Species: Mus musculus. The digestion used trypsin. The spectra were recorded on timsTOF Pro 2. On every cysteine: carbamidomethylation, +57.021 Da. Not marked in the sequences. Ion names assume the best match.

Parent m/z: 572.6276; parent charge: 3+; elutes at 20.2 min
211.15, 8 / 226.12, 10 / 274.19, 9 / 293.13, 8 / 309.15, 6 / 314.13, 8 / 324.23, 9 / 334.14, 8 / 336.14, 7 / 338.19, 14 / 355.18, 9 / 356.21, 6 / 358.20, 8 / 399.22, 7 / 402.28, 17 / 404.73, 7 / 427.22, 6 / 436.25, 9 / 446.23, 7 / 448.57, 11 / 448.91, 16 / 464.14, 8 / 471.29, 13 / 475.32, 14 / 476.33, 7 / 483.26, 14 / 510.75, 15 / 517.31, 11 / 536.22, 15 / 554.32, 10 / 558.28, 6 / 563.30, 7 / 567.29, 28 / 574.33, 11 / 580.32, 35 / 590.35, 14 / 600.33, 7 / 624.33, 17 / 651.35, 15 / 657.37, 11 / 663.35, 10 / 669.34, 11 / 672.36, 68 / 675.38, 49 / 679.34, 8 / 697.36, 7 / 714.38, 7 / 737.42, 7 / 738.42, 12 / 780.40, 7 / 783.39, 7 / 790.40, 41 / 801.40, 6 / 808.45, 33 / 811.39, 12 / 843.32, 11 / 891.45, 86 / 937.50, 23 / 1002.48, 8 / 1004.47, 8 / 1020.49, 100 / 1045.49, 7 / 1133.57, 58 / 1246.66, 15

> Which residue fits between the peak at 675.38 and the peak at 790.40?
The peaks are 115.02 apart, matching aspartate (D) with residue mass 115.03.

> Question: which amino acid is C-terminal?
R (arginine).

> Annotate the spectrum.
{"1020.49": "y9", "891.45": "y8", "672.36": "y12 2+", "1133.57": "y10", "675.38": "y6", "790.40": "y7", "567.29": "y10 2+", "402.28": "y3", "510.75": "y9 2+", "1246.66": "y11", "338.19": "y6 2+", "517.31": "y4", "669.34": "internal-PLLETD", "574.33": "y5", "657.37": "y6-H2O", "554.32": "internal-PLLET", "226.12": "b3-H2O", "663.35": "y12-H2O 2+", "274.19": "y2", "324.23": "internal-PLL", "314.13": "internal-SEP", "1002.48": "y9-H2O", "780.40": "y14 2+", "446.23": "y8 2+", "558.28": "y10-H2O 2+", "356.21": "internal-LLE"}

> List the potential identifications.
#1 GVSEPLLETDTGDKVR, high
Likely co-fragmented peptide: VSFCAPGPPGR, charge 2, m/z 572.78; its peaks: y5 483.26, y6 580.32, y7 651.35, y10 1045.49